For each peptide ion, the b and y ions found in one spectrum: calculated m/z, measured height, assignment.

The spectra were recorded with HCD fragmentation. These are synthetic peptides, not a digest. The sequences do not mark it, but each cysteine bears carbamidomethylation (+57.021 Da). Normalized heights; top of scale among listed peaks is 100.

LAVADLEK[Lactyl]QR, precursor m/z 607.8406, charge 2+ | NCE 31
175.119 20 y1
185.128 100 b2
284.197 11 b3
303.178 13 y2
355.234 2 b4
470.261 21 b5
503.294 18 y3
712.388 37 b7
745.420 19 y5
860.447 48 y6
931.484 73 y7
1030.553 32 y8
1040.562 2 b9
1101.590 8 y9

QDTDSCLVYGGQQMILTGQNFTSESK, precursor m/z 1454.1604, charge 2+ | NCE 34
234.145 28 y2
244.093 18 b2
450.219 30 y4
460.167 14 b4
547.199 14 b5
551.267 33 y5
698.336 37 y6
812.378 19 y7
919.383 14 b8
997.458 44 y9
1098.506 41 y10
1211.590 40 y11
1324.674 13 y12
1455.715 100 y13

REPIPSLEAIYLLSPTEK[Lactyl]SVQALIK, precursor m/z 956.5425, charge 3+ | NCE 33
147.113 16 y1
260.197 14 y2
286.151 2 b2
373.281 9 y3
397.232 6 b7++
444.318 13 y4
461.753 45 b8++
479.800 1 y8++
496.288 33 b4
497.272 83 b9++
553.814 40 b10++
572.377 15 y5
593.341 2 b5
594.845 2 y10++
635.346 22 b11++
643.372 22 y11++
671.445 9 y6
680.373 8 b6
686.888 5 y12++
691.888 5 b12++
758.477 25 y7
793.457 12 b7
922.499 26 b8
955.517 1 b17++
958.593 15 y8
993.536 100 b9
1087.636 12 y9
1106.620 92 b10
1188.683 10 y10
1269.684 55 b11
1285.736 84 y11
1372.768 53 y12
1382.768 30 b12
1485.852 16 y13
1495.852 17 b13
1582.884 17 b14
1598.936 5 y14
1762.000 3 y15

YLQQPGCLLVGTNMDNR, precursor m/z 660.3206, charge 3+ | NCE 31
175.119 27 y1
277.155 10 b2
289.162 56 y2
404.189 14 y3
405.213 14 b3
453.709 7 y8++
533.272 10 b4
535.229 17 y4
630.325 1 b5
649.272 19 y5
687.346 14 b6
723.845 1 y13++
750.320 22 y6
787.874 1 y14++
807.341 100 y7
847.377 13 b7
906.410 79 y8
960.461 35 b8
1019.494 22 y9
1073.545 9 b9
1132.578 1 y10
1446.683 1 y13

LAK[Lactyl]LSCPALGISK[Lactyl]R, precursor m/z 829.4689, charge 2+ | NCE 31
175.119 75 y1
185.128 11 b2
385.245 96 b3
421.726 3 b7++
462.267 27 y3
498.329 11 b4
575.351 18 y4
585.361 5 b5
632.373 36 y5
745.457 6 y6
913.547 100 y8
1083.587 2 b10

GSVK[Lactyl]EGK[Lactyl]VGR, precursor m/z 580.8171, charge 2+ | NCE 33
145.061 2 b2
175.119 8 y1
232.140 13 y2
244.129 2 b3
331.209 9 y3
359.198 1 y6++
444.245 100 b4
459.256 12 y7++
508.790 5 y8++
531.325 4 y4
573.288 1 b5
588.346 52 y5
717.389 74 y6
917.505 52 y7
1016.573 5 y8

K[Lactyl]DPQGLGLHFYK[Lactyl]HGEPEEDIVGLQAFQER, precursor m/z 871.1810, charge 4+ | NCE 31
175.119 38 y1
290.148 11 y4++
304.162 16 y2
316.150 62 b2
389.696 8 y6++
413.203 4 b3
432.220 30 y3
541.262 5 b4
579.289 56 y4
650.323 100 b16+++
650.326 100 y5
711.367 4 b6
768.389 10 b7
778.384 68 y6
822.064 8 y20+++
864.419 10 b22+++
880.429 15 y15++
881.473 4 b8
891.468 8 y7
926.455 17 b15++
948.490 71 y8
968.479 1 b25+++
974.981 4 b16++
1018.532 11 b9
1039.503 6 b17++
1047.558 41 y9
1161.537 46 b19++
1165.600 1 b10
1218.079 21 b20++
1267.614 12 b21++
1275.669 3 y11
1352.666 4 b23++
1386.175 5 y23++
1404.712 5 y12
1528.779 5 b12
1630.807 6 y14
1665.838 1 b13
1722.860 1 b14

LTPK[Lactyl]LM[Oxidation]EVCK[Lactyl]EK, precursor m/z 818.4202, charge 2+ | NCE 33
147.113 100 y1
215.139 43 b2
276.155 28 y2
476.271 40 y3
512.308 17 b4